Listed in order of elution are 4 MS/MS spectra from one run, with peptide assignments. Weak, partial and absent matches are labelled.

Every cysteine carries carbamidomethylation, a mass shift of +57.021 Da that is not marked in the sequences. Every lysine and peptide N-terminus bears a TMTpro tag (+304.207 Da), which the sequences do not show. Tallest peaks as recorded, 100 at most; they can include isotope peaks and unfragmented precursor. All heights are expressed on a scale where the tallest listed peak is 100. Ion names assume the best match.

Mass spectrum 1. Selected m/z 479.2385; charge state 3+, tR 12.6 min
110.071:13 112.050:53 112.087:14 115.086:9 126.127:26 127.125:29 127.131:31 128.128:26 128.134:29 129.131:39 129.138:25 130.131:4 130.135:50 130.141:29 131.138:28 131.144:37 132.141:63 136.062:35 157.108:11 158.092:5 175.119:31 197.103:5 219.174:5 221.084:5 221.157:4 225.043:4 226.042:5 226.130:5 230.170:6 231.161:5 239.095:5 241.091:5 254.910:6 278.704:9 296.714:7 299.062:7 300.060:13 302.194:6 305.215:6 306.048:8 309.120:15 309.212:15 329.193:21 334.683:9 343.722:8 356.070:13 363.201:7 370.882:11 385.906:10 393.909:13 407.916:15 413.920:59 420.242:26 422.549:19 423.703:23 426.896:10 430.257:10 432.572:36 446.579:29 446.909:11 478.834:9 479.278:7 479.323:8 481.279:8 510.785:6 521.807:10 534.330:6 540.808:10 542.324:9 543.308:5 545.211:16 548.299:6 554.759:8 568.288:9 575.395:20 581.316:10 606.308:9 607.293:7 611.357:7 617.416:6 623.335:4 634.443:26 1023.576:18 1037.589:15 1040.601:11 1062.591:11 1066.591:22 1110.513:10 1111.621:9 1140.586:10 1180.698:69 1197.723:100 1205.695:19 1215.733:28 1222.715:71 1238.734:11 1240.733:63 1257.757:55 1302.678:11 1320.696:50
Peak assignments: 175.12 is y1+ +R, 231.16 is b1++ +R, 617.42 is b2+ +R, 309.21 is b2++, 157.11 is y1-H2O+, 158.09 is y1-NH3+, 446.58 is precursor-H3PO4+++, 112.09 is immonium R-NH3, 305.22 is intact tag, 126.13 is tag reporter, 127.13 is tag reporter, 127.13 is tag reporter, 128.13 is tag reporter, 128.13 is tag reporter, 129.13 is tag reporter, 129.14 is tag reporter, 130.13 is tag reporter, 130.14 is tag reporter, 130.14 is tag reporter, 131.14 is tag reporter, 131.14 is tag reporter, 132.14 is tag reporter
Proposed peptides:
  RRPS(+79.97)RGS(+79.97)R (low)

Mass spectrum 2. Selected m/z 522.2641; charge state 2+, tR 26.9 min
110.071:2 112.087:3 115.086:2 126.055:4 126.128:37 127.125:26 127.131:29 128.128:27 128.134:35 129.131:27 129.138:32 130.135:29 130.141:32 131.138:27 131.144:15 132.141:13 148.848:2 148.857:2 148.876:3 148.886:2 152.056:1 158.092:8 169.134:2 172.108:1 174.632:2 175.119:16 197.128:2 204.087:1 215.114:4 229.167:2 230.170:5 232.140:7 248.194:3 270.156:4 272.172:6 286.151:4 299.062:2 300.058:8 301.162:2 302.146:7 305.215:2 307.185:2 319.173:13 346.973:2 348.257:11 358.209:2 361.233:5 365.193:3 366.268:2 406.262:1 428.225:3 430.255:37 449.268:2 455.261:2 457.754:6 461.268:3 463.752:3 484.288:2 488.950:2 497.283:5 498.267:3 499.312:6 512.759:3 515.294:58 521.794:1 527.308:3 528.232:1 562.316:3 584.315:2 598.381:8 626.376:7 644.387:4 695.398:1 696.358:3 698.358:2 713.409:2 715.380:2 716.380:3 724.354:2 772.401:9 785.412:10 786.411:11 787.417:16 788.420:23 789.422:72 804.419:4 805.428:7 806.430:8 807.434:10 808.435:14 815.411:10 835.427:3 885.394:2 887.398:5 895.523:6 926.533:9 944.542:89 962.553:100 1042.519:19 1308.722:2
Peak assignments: 175.12 is y1+ +R, 232.14 is y2+ +G, 319.17 is y3+ +S, 515.29 is y5+ +PV, 158.09 is y1-NH3+, 215.11 is y2-NH3+, 301.16 is y3-H2O+, 302.15 is y3-NH3+, 497.28 is y5-H2O+, 498.27 is y5-NH3+, 584.32 is y6-H3PO4+, 112.09 is immonium R-NH3, 305.22 is intact tag, 126.13 is tag reporter, 127.13 is tag reporter, 127.13 is tag reporter, 128.13 is tag reporter, 128.13 is tag reporter, 129.13 is tag reporter, 129.14 is tag reporter, 130.14 is tag reporter, 130.14 is tag reporter, 131.14 is tag reporter, 131.14 is tag reporter, 132.14 is tag reporter
Proposed peptides:
  GS(+79.97)PVSGR (high)

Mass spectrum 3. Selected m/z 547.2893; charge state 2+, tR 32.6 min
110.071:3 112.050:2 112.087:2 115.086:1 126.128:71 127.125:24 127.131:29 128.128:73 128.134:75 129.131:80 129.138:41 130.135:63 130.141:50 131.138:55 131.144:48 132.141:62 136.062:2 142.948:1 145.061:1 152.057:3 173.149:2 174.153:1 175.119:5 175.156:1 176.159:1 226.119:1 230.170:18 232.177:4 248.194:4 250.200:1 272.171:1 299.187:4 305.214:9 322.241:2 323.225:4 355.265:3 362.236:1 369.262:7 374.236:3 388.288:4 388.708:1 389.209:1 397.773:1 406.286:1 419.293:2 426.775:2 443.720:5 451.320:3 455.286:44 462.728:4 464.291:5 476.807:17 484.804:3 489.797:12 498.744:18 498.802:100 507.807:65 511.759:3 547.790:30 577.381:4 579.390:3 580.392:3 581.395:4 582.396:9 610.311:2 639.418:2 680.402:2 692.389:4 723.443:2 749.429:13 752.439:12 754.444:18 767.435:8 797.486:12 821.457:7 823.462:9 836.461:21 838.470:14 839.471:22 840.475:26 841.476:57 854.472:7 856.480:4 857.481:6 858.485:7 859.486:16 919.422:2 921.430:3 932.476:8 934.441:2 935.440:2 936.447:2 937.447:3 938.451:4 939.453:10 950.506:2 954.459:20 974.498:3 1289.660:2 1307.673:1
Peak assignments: no assignments
Proposed peptides: unassigned

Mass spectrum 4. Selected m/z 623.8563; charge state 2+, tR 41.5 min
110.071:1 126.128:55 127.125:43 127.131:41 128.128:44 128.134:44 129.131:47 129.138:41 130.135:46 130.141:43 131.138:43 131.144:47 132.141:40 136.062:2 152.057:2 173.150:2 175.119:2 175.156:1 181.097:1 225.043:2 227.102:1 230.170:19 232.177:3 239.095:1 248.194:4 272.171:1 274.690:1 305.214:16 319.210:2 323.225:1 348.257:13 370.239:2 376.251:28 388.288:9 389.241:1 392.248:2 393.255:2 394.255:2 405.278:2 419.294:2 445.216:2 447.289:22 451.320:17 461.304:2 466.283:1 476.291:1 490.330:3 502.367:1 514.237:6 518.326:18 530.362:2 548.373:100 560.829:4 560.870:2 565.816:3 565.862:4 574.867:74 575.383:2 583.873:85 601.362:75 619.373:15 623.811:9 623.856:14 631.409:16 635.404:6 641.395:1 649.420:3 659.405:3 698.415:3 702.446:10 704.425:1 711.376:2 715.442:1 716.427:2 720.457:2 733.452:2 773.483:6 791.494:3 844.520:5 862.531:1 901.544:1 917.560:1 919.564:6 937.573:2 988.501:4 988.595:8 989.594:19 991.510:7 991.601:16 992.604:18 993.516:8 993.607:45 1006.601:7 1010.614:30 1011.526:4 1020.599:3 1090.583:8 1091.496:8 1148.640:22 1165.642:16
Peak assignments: 175.12 is y1+ +R, 272.17 is y2+ +P, 376.25 is b1+ +A, 631.41 is b4+ +LAA, 702.45 is b5+ +A, 773.48 is b6+ +A, 348.26 is a1+, 623.86 is precursor++, 305.21 is intact tag, 126.13 is tag reporter, 127.13 is tag reporter, 127.13 is tag reporter, 128.13 is tag reporter, 128.13 is tag reporter, 129.13 is tag reporter, 129.14 is tag reporter, 130.14 is tag reporter, 130.14 is tag reporter, 131.14 is tag reporter, 131.14 is tag reporter, 132.14 is tag reporter
Proposed peptides:
  ALAAAASDPR (low)

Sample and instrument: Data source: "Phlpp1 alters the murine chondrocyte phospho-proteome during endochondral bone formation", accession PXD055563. Source species: Mus musculus. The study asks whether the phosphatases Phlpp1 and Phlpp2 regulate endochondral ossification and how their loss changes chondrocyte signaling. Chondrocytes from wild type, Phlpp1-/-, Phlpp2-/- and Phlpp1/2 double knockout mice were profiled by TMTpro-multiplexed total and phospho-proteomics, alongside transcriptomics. Conditions of this sample: material: chondrocytes; extract: phosphopeptide enriched (Fe-NTA); fraction: 10. The proteins had been digested by trypsin. The measurements were made on Orbitrap Fusion Lumos.